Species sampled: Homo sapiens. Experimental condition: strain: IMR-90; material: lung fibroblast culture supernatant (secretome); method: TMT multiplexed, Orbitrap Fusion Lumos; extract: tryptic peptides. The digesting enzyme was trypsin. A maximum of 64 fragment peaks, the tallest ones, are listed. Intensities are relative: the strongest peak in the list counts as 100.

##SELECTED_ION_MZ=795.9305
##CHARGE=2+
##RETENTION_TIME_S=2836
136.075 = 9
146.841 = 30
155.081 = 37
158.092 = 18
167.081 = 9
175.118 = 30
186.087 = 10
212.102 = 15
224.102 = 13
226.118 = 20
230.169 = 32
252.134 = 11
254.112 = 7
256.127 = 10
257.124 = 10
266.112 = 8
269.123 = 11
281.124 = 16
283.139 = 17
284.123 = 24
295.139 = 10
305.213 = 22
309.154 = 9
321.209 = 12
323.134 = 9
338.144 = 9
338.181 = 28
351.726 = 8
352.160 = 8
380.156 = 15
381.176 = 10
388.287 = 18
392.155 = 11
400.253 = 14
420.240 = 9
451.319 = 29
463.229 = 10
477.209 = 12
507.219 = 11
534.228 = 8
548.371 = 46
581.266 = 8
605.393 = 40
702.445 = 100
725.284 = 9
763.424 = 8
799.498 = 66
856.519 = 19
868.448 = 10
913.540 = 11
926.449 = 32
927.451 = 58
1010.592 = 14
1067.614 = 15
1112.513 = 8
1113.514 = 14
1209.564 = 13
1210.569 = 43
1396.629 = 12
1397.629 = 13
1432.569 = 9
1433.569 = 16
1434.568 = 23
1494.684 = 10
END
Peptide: GPSGPQGPGGPPGPK(+304.21)
Confidence in the match: firm
Other possibilities: none
Formula: C64[13C]7H112N18[15N]2O21
Error: -1.4 ppm
Backbone bonds with an ion: 10 of 14
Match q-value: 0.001
Protein's organism: Homo sapiens
Measured neutral mass: 1589.846 Da
Order taken from the database: G1-P2, S3-Q6
Ions assigned:
  155.08 b2+
  212.10 internal GPG
  224.10 b3-H2O+
  252.13 internal GPP
  269.12 internal GPGG
  281.12 b4-H2O+
  283.14 internal GPQ
  305.21 intact tag
  309.15 internal PGGP
  451.32 y1+
  463.23 internal PGGPPG
  507.22 b6-NH3+
  548.37 y2+
  581.27 b7+
  605.39 y3+
  702.45 y4+
  799.50 y5+
  856.52 y6+
  913.54 y7+
  1010.59 y8+
  1067.61 y9+